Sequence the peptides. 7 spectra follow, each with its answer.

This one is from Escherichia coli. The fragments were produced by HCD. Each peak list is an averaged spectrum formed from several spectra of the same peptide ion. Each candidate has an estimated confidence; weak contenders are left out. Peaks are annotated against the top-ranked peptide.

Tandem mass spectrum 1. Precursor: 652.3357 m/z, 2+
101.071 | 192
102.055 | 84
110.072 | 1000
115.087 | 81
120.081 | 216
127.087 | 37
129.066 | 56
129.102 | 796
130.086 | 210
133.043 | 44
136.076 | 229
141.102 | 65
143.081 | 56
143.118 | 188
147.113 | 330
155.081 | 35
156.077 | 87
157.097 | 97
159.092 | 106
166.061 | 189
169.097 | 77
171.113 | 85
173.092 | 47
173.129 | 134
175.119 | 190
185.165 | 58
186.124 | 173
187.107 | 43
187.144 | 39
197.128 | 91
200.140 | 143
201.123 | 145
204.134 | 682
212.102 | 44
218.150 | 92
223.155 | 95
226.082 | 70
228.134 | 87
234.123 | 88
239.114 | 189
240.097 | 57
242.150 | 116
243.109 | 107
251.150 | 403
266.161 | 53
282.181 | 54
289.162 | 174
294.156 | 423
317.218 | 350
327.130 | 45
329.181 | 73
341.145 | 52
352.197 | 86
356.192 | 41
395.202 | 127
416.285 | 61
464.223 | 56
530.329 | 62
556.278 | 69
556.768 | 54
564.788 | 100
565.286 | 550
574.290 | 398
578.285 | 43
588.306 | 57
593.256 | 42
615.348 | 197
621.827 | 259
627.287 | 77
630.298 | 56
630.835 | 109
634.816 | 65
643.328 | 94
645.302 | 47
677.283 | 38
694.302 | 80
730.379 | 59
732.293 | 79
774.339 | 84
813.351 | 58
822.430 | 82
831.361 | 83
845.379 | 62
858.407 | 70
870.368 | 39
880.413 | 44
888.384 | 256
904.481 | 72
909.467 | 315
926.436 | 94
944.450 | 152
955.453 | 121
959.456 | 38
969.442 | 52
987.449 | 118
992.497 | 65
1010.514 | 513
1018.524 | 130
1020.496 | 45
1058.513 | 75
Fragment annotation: 102.055 immonium E, 110.072 immonium H, 129.102 a1, 130.086 y1-NH3, 136.076 immonium Y, 143.118 internal-LG-CO, 147.113 y1, 157.097 b1, 171.113 internal-LG, 186.124 y2-H2O, 187.107 y2-NH3, 204.134 y2, 239.114 internal-HT, 266.161 a2, 294.156 b2, 317.218 y3, 395.202 b3, 416.285 y4, 464.223 b4-H2O, 530.329 y5, 565.286 y10-H2O^2+, 574.290 y10^2+, 627.287 b5-H2O, 643.328 p-H2O^2+, 645.302 b5, 774.339 b6, 822.430 y7, 870.368 b7-H2O, 888.384 b7, 909.467 y8, 959.456 a8, 969.442 b8-H2O, 987.449 b8, 992.497 y9-H2O, 1010.514 y9
What it could be: {"(+43.01)-IHTSYENVLGK": "near certain"}

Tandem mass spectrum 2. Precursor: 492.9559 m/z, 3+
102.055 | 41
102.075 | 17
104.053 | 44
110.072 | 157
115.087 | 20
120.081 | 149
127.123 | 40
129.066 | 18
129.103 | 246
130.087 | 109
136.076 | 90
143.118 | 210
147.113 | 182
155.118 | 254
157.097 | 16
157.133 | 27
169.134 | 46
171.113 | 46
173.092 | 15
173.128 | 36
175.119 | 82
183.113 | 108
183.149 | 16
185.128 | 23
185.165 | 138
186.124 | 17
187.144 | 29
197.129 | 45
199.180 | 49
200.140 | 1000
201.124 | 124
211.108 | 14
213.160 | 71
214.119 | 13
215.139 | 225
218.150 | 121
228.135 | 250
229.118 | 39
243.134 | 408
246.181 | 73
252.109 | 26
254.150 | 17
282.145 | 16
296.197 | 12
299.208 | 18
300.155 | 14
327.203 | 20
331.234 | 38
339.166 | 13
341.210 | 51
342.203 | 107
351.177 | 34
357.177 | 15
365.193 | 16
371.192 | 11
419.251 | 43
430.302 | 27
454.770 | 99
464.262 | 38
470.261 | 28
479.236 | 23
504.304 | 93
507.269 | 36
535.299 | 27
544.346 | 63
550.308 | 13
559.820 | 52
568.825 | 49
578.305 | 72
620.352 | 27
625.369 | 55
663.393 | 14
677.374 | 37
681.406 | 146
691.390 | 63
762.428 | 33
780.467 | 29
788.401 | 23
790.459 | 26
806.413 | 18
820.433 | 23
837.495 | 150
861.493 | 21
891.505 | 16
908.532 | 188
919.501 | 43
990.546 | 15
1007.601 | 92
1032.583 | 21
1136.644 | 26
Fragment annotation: 102.055 immonium E, 110.072 immonium H, 129.066 b1, 129.103 y1-H2O, 130.087 y1-NH3, 143.118 internal-VA-CO, 147.113 y1, 157.097 internal-GV, 157.133 internal-LA-CO, 171.113 internal-VA, 185.128 internal-LA, 185.165 internal-VL-CO, 186.124 internal-NV-CO, 200.140 a2, 201.124 y2-NH3, 211.108 internal-EV-H2O, 213.160 internal-VL, 214.119 internal-NV, 215.139 internal-LE-CO, 218.150 y2, 228.135 b2, 229.118 internal-EV, 243.134 internal-LE, 252.109 internal-HN, 282.145 internal-EVA-H2O, 300.155 internal-EVA, 327.203 internal-NVL, 331.234 y3, 342.203 internal-VLE, 351.177 internal-VHN, 357.177 internal-EVAG, 365.193 internal-AGVH, 419.251 y8^2+, 430.302 y4, 454.770 y9^2+, 464.262 internal-HNVL, 470.261 b4, 504.304 y10^2+, 544.346 y5, 559.820 y11-H2O^2+, 568.825 y11^2+, 625.369 y12^2+, 681.406 y6, 780.467 y7, 837.495 y8, 891.505 y9-NH3, 908.532 y9, 1007.601 y10, 1136.644 y11
What it could be: {"(+57.02)-AVLEVAGVHNVLAK": "near certain"}

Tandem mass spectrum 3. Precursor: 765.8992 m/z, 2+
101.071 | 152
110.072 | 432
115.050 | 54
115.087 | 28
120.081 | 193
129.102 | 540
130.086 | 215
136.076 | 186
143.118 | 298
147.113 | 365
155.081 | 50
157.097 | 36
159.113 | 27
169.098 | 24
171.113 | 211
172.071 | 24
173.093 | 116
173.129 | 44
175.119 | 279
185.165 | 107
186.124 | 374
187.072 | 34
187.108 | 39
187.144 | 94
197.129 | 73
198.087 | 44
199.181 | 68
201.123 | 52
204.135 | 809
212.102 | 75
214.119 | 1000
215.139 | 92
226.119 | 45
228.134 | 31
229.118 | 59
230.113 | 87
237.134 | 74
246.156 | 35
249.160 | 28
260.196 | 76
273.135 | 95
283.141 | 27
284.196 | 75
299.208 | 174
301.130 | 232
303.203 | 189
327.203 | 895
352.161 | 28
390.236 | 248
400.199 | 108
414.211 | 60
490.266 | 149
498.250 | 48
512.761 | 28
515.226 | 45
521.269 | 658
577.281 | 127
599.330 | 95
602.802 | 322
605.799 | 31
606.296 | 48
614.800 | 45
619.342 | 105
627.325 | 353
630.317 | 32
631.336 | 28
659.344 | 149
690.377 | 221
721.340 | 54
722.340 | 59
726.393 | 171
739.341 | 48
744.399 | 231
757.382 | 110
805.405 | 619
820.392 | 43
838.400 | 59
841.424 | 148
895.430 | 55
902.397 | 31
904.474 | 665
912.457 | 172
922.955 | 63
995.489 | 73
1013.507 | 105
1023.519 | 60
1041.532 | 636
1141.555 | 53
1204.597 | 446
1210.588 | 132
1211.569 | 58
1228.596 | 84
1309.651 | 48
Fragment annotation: 101.071 immonium Q, 110.072 immonium H, 129.102 y1-H2O, 130.086 y1-NH3, 136.076 immonium Y, 147.113 y1, 155.081 internal-AT-H2O, 157.097 internal-VG, 173.093 internal-AT, 186.124 a2, 187.072 internal-DA, 187.108 y2-NH3, 204.135 y2, 212.102 internal-TQ-H2O, 214.119 b2, 230.113 internal-TQ, 237.134 internal-HV, 273.135 internal-YH-CO, 299.208 a3, 301.130 internal-YH, 303.203 y3, 327.203 b3, 352.161 internal-HVD, 390.236 y4, 400.199 internal-YHV, 414.211 internal-IYH, 490.266 b4, 498.250 b9-H2O^2+, 512.761 y10-NH3^2+, 515.226 internal-YHVD, 521.269 y10^2+, 599.330 a5, 602.802 y11^2+, 605.799 b11-H2O^2+, 614.800 b11^2+, 619.342 y6, 627.325 b5, 659.344 y12^2+, 690.377 y7, 726.393 b6, 757.382 p-NH3^2+, 805.405 y8, 841.424 b7, 904.474 y9, 912.457 b8, 995.489 b9-H2O, 1013.507 b9, 1023.519 y10-H2O, 1041.532 y10, 1141.555 b10, 1204.597 y11, 1210.588 b11-H2O, 1211.569 b11-NH3, 1228.596 b11, 1309.651 b12-H2O
What it could be: {"(+43.01)-GIIYHVDATQSVGK": "near certain"}

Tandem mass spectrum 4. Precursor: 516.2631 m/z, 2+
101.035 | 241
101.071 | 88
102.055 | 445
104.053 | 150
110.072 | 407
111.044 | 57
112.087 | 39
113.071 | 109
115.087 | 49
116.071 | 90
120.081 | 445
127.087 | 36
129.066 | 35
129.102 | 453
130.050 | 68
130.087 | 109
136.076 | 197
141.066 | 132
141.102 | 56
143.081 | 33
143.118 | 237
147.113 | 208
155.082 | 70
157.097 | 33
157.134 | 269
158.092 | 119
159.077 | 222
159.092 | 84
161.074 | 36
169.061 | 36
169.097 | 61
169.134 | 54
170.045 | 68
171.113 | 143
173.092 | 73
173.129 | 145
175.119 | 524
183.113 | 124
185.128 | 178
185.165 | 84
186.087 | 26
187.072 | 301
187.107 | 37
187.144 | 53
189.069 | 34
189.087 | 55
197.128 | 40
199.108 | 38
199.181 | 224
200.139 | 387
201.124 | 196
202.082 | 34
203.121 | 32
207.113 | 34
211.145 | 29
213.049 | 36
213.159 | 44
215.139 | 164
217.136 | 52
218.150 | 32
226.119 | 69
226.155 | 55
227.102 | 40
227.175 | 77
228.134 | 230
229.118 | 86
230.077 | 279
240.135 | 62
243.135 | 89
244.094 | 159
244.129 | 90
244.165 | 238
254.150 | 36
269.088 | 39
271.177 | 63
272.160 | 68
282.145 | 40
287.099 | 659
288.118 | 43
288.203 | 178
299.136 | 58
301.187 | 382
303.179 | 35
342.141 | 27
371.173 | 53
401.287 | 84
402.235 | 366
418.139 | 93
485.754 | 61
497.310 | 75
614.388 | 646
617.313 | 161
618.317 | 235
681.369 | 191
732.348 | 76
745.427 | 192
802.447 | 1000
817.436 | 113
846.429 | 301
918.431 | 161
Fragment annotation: 101.035 b1, 102.055 immonium E, 104.053 immonium M, 129.102 y1-H2O, 130.087 y1-NH3, 147.113 y1, 202.082 a2, 226.155 y2-H2O, 230.077 b2, 244.165 y2, 254.150 internal-LTG-H2O, 269.088 b3-H2O, 272.160 internal-LTG, 287.099 b3, 301.187 y3, 402.235 y4, 418.139 b4, 497.310 y5-H2O, 614.388 y6, 745.427 y7, 802.447 y8
What it could be: {"(+43.01)-GEGMVLTGPK": "near certain"}

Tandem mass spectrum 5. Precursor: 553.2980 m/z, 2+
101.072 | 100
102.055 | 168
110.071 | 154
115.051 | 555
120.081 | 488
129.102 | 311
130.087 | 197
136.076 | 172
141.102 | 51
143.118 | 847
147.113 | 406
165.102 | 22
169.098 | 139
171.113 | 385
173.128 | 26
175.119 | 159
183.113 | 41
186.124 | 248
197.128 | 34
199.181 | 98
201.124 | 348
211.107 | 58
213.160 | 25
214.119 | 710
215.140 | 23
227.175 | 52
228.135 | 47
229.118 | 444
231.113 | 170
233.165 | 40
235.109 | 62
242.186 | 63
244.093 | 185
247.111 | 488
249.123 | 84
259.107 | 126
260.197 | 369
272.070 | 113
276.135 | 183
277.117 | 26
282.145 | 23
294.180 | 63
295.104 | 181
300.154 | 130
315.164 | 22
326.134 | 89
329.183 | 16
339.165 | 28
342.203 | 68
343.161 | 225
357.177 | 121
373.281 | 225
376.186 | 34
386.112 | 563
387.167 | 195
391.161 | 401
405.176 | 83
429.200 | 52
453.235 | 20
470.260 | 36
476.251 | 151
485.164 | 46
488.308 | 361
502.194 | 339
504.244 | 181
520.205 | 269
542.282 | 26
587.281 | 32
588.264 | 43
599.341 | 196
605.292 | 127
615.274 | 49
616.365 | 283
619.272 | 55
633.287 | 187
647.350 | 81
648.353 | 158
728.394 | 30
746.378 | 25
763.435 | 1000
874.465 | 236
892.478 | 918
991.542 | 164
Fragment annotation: 101.072 immonium Q, 102.055 immonium E, 115.051 b1, 120.081 immonium F, 129.102 y1-H2O, 130.087 y1-NH3, 147.113 y1, 186.124 a2, 199.181 internal-IL-CO, 201.124 internal-VE-CO, 211.107 internal-VE-H2O, 214.119 b2, 227.175 internal-IL, 229.118 internal-VE, 242.186 y2-H2O, 244.093 internal-QD, 249.123 internal-EF-CO, 259.107 internal-EF-H2O, 260.197 y2, 276.135 internal-FQ, 277.117 internal-EF, 315.164 a3, 342.203 internal-DIL, 343.161 b3, 357.177 internal-QDI, 373.281 y3, 376.186 internal-VEF, 387.167 internal-EFQ-H2O, 391.161 internal-FQD, 405.176 internal-EFQ, 470.260 internal-QDIL, 488.308 y4, 504.244 internal-VEFQ, 520.205 internal-EFQD, 599.341 y5-NH3, 616.365 y5, 763.435 y6, 874.465 y7-H2O, 892.478 y7, 991.542 y8
What it could be: {"(+43.01)-AVEFQDILK": "near certain"}

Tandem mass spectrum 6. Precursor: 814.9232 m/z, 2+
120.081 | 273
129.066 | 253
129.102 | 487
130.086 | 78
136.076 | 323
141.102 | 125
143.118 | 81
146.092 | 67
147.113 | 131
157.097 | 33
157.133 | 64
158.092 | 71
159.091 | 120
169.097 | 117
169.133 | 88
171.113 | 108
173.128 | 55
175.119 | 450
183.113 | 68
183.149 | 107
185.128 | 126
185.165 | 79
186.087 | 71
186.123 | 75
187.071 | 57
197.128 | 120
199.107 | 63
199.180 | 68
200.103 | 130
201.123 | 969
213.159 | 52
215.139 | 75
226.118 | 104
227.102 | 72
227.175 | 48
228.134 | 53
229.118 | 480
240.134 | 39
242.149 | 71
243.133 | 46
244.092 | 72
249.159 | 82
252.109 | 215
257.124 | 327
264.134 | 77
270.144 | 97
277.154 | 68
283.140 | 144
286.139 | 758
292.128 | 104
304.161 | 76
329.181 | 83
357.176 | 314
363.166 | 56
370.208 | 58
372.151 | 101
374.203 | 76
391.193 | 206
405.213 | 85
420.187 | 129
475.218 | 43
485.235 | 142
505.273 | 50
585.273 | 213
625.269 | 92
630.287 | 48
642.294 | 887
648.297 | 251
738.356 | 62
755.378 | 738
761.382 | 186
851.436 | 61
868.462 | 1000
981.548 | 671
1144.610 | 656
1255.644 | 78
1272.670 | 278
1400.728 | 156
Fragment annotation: 129.066 internal-GA, 136.076 immonium Y, 143.118 internal-IG-CO, 158.092 y1-NH3, 171.113 internal-IG, 175.119 y1, 199.180 internal-II-CO, 200.103 internal-AQ, 201.123 a2, 227.175 internal-II, 229.118 b2, 242.149 internal-IGA, 249.159 internal-YI-CO, 252.109 internal-GH(+57.02), 257.124 internal-GAQ, 264.134 internal-QY-CO, 277.154 internal-YI, 286.139 b3, 292.128 internal-QY, 304.161 y2, 329.181 a4, 357.176 b4, 363.166 internal-AQY, 370.208 internal-IGAQ, 391.193 y3, 405.213 internal-QYI, 420.187 internal-GAQY, 485.235 b5, 585.273 y4, 625.269 y5-NH3, 630.287 b6-H2O, 642.294 y5, 648.297 b6, 738.356 y6-NH3, 755.378 y6, 761.382 b7, 851.436 y7-NH3, 868.462 y7, 981.548 y8, 1144.610 y9, 1255.644 y10-NH3, 1272.670 y10, 1400.728 y12
What it could be: {"DIGAQYIIIGH(+57.02)SER": "near certain"}

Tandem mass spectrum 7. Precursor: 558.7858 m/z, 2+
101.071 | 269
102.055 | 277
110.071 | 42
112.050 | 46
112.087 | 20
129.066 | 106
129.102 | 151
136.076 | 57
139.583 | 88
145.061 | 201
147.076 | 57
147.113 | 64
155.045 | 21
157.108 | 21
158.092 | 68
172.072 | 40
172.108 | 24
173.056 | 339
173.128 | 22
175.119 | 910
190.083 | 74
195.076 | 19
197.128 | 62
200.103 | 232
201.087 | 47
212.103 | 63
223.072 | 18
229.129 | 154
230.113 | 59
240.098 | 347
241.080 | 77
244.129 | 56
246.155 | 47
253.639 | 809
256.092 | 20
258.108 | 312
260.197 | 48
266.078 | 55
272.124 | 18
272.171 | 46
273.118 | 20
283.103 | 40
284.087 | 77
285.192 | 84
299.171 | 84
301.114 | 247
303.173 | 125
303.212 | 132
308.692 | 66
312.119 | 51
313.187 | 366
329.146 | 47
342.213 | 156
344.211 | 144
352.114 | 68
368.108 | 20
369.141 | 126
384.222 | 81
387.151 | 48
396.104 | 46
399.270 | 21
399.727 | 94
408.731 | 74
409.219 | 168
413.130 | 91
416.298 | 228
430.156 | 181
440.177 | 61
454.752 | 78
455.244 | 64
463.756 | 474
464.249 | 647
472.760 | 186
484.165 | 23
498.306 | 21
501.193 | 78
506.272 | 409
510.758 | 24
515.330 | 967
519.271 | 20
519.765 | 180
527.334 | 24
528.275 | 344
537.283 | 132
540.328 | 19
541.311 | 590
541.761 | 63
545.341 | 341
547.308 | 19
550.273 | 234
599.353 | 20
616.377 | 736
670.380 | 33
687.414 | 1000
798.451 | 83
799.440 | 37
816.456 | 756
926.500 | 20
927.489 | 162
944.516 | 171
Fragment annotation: 101.071 immonium Q, 102.055 immonium E, 112.087 immonium R-NH3, 145.061 a1, 157.108 y1-H2O, 158.092 y1-NH3, 173.056 b1, 175.119 y1, 201.087 internal-EA, 230.113 internal-QE-CO, 240.098 internal-QE-H2O, 258.108 internal-QE, 272.124 internal-EAA, 273.118 a2, 283.103 b2-H2O, 284.087 b2-NH3, 301.114 b2, 303.212 y2, 308.692 y5^2+, 329.146 internal-QEA, 344.211 y6^2+, 399.270 y3-NH3, 399.727 y7-H2O^2+, 408.731 y7^2+, 413.130 b3-NH3, 416.298 y3, 430.156 b3, 463.756 y8-H2O^2+, 464.249 y8-NH3^2+, 472.760 y8^2+, 484.165 b4-NH3, 501.193 b4, 527.334 y4-H2O, 545.341 y4, 550.273 p-NH3^2+, 599.353 y5-NH3, 616.377 y5, 687.414 y6, 798.451 y7-H2O, 816.456 y7, 926.500 y8-H2O, 927.489 y8-NH3, 944.516 y8
What it could be: {"(+43.01)-EQEAAELKR": "near certain"}